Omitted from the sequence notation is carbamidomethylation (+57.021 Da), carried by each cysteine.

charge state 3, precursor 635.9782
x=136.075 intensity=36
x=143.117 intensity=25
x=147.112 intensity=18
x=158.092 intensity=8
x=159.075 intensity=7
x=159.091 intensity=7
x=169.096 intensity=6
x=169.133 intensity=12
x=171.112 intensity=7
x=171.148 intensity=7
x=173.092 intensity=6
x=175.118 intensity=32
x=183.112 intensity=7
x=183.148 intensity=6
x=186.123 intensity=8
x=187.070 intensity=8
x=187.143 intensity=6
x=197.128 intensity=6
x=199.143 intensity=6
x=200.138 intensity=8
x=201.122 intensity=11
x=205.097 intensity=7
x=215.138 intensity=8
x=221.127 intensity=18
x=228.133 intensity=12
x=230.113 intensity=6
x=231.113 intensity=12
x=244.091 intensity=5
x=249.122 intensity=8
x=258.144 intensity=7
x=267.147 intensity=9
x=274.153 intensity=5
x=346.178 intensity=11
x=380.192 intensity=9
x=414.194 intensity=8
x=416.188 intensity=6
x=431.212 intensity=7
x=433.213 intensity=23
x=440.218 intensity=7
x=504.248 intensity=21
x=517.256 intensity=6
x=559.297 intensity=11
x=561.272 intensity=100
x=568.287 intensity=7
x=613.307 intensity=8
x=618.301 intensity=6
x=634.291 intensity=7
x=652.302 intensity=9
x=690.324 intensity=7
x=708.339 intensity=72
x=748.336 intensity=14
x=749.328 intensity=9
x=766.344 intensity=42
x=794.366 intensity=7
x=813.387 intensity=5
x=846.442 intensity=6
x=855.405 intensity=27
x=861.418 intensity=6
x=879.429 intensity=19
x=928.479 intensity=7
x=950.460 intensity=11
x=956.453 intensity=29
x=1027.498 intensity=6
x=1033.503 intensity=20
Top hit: ELHNSANLATFFGASGNR
Confidence: 0.99
Mods: none
Molecular formula: C82H124N26O27
Monoisotopic mass: 1904.9129 Da
Backbone bonds with an ion: 12 of 17
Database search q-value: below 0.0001
Protein match: NAD(P)-binding domain-containing protein (PTTT1_LOCUS40423, A0A8J9SFD2)
Protein positions: 205-222
Species: Phaeodactylum tricornutum
Measured neutral mass: 1904.913 Da
Residues whose order the peaks leave open: E1-H3, N4-A6, G16-N17
Peak assignments: 158.092 -> y1-NH3 | 159.075 -> int. SA | 173.092 -> int. AT | 175.118 -> y1 | 200.138 -> int. NL-CO | 205.097 -> int. FG | 215.138 -> a2 | 221.127 -> int. TF-CO | 228.133 -> int. NL | 231.113 -> int. TF-H2O | 249.122 -> int. TF | 346.178 -> y3 | 380.192 -> b3 | 416.188 -> y4-NH3 | 431.212 -> b8-H2O 2+ | 433.213 -> y4 | 440.218 -> b8 2+ | 504.248 -> y5 | 517.256 -> b10-H2O 2+ | 561.272 -> y6 | 634.291 -> b6-H2O | 652.302 -> b6 | 690.324 -> y7-H2O | 708.339 -> y7 | 748.336 -> b7-H2O | 766.344 -> b7 | 855.405 -> y8 | 861.418 -> b8-H2O | 879.429 -> b8 | 950.460 -> b9 | 956.453 -> y9 | 1027.498 -> y10 | 1033.503 -> b10-H2O

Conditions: Species of origin: Phaeodactylum tricornutum. Digest: trypsin. Acquisition instrument: Q Exactive Plus.